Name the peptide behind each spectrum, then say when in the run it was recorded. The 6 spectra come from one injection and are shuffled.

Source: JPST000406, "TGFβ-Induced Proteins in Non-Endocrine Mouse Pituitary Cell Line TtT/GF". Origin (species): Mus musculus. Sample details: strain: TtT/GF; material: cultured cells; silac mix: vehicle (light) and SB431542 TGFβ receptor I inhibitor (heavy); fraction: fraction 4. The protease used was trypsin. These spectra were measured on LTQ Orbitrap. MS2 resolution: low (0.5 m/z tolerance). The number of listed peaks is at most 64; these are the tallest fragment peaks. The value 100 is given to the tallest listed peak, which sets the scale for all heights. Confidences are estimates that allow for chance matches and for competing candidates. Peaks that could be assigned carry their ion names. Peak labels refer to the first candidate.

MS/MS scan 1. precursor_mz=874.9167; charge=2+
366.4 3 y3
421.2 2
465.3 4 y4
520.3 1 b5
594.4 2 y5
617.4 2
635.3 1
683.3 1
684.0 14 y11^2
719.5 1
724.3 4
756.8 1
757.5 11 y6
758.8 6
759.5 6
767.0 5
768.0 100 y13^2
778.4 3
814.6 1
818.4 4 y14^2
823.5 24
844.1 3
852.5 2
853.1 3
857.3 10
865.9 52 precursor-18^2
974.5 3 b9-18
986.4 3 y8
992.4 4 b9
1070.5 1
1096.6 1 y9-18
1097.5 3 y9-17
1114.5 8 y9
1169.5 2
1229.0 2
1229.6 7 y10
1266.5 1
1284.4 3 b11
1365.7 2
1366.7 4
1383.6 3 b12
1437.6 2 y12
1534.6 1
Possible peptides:
  ITPAHDQNDYEVGQR(+6.02) - 99%
Elution time: 26.5 minutes

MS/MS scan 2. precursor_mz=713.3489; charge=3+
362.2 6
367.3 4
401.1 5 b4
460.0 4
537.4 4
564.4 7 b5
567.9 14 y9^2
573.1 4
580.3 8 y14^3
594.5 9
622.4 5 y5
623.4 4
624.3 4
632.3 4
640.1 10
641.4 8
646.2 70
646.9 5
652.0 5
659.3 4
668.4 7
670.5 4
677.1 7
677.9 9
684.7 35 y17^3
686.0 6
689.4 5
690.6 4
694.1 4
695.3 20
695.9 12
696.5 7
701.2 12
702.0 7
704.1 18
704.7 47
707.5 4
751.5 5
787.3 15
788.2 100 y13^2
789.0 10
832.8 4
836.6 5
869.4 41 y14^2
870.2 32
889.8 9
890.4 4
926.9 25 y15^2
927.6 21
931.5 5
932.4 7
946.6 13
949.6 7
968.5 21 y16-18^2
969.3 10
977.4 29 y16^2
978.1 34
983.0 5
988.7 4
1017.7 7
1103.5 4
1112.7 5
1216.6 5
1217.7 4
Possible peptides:
  SPTDYPVEDAFC(+57.02)K(+6.02)PQLMK(+6.02) - 99%
Elution time: 59.7 minutes

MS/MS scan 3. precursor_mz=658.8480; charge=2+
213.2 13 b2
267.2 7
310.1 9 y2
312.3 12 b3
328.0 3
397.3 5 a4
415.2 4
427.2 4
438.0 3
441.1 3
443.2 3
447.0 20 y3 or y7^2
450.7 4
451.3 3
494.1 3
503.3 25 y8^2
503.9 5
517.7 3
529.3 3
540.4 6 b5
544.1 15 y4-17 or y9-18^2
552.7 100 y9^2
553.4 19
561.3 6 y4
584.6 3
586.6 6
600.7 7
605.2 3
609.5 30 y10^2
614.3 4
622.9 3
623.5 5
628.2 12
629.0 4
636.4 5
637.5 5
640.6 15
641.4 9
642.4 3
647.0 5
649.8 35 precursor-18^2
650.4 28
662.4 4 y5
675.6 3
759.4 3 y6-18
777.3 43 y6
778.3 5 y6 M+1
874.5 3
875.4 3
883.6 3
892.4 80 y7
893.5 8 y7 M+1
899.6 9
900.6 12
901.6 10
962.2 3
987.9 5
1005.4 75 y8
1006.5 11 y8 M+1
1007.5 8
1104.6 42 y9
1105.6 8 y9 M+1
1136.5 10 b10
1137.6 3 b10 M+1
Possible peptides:
  VLVLDDTNHER(+6.02) - 99%
Elution time: 30.0 minutes

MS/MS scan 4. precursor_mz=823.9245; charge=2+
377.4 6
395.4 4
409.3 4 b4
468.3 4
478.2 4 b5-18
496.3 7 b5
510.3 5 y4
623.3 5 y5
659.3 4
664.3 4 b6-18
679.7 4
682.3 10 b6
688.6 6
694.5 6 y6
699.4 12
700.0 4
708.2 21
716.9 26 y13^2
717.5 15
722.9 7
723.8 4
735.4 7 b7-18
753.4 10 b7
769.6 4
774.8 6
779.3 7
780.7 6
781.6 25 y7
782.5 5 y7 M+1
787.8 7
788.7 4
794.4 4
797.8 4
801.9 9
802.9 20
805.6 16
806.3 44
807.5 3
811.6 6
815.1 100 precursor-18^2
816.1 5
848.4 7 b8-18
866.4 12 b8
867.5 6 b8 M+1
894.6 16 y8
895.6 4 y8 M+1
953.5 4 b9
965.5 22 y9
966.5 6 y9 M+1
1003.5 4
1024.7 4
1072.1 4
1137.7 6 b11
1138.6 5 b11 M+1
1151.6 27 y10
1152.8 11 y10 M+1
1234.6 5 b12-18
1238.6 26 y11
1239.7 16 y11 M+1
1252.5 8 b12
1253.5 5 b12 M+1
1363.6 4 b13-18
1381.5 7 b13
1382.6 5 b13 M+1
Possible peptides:
  VDGHSWALSAIDELK(+6.02) - 99%
Elution time: 71.0 minutes

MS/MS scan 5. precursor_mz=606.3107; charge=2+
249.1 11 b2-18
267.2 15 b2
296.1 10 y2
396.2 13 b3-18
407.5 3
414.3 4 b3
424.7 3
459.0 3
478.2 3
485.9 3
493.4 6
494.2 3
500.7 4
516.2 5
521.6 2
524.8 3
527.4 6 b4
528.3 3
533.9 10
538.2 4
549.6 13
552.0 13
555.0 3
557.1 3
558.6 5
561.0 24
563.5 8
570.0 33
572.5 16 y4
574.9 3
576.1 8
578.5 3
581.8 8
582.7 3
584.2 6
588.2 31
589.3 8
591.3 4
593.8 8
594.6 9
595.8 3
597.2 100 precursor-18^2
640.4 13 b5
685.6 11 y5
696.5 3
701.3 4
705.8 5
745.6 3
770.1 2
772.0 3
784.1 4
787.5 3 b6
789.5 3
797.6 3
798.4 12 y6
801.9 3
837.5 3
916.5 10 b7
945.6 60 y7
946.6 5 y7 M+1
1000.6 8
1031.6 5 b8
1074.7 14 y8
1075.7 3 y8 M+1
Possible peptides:
  HEFLIFEDR(+6.02) - 99%
Elution time: 58.6 minutes

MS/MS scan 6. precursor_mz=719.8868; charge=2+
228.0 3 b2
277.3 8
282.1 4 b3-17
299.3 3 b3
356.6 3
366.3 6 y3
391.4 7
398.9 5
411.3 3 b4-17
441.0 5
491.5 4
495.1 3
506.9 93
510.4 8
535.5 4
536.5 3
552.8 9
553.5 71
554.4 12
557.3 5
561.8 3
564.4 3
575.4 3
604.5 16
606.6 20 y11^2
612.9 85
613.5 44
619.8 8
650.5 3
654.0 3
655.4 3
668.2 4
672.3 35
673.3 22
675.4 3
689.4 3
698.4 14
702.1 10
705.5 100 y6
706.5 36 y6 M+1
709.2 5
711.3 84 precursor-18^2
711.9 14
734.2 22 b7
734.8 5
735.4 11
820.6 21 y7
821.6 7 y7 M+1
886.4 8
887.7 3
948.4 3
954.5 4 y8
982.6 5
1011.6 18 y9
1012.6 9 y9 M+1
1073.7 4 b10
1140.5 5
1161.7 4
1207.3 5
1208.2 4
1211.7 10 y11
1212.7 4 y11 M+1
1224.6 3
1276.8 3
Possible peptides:
  NIAEGK(+6.02)DPLEGQR(+6.02) - 99%
Elution time: 28.4 minutes